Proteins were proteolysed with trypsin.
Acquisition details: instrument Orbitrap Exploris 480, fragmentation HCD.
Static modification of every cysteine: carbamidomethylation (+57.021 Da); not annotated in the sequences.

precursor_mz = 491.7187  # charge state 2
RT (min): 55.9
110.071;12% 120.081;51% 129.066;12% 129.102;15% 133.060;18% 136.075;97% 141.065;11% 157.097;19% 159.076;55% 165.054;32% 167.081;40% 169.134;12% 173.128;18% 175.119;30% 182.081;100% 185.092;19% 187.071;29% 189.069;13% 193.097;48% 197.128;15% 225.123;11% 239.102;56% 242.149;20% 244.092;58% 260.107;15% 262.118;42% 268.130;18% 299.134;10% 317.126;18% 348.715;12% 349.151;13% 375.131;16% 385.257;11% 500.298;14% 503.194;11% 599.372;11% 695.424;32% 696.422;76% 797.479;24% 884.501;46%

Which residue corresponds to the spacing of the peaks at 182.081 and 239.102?
The gap is 57.021, which matches glycine (G), residue mass 57.021.

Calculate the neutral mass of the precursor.
Subtract 1.00728 from the m/z and multiply the result by 2: 981.423 Da.

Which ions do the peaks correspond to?
mz,ion
182.081,y1
136.075,immonium Y
244.092,b3
239.102,y2
159.076,a2
187.071,b2
317.126,int. GMQ
375.131,b4
260.107,int. AGM
349.151,y3-H2O
503.194,b5

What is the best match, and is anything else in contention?
DAGMQLQGY 99%

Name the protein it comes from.
Aspartate aminotransferase, mitochondrial (GOT2, P00505), residues 171 to 179.

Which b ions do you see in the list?
b2, b3, b4 and b5.